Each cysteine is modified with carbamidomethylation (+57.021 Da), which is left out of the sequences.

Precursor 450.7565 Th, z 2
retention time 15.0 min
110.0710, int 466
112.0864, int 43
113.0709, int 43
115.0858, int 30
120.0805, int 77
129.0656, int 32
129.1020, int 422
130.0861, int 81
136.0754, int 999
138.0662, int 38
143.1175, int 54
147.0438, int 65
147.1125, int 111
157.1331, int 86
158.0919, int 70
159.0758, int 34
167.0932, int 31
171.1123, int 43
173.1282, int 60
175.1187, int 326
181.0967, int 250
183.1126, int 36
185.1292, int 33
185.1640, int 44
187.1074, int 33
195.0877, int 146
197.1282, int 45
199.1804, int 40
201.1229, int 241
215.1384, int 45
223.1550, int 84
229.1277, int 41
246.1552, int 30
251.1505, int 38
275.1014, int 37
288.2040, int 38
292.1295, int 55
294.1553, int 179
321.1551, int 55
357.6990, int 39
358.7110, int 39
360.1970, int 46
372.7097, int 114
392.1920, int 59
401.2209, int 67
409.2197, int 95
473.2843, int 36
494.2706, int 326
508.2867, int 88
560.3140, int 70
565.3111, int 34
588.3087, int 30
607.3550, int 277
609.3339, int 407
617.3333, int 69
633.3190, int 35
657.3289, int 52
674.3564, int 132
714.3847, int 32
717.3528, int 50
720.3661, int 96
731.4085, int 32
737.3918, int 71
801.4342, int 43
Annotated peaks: 175.1187: y1, 494.2706: y4, 607.3550: y5, 372.7097: y6^2+, 801.4342: y7, 401.2209: y7^2+, 294.1553: b3, 158.0919: y1-NH3, 321.1551: y2-NH3, 129.1020: a2, 143.1175: IG-CO internal, 167.0932: GH-CO internal, 171.1123: IG internal, 195.0877: GH internal, 223.1550: HI-CO internal, 251.1505: HI internal, 110.0710: imm(H), 112.0864: imm(R-NH3), 136.0754: imm(Y)
Peptide call: VGHIGVYR (99%)
PTMs: none; Chemical formula: C41H65N13O10; Monoisotopic mass: 899.4977 Da; Precursor error: +0.8 ppm; Cleavages seen: 5 of 7; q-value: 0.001; Precursor neutral mass: 899.498 Da

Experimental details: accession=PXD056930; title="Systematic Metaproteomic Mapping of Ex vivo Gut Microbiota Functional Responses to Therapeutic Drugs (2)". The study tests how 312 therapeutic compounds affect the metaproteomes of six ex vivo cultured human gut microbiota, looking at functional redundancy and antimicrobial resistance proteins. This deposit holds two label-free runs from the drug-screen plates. Sample details: organism: human gut metagenome; material: feces (ex vivo cultured gut microbiota). The protease here was trypsin. The fragmentation method was HCD, and the measurements were made on Orbitrap Exploris 480.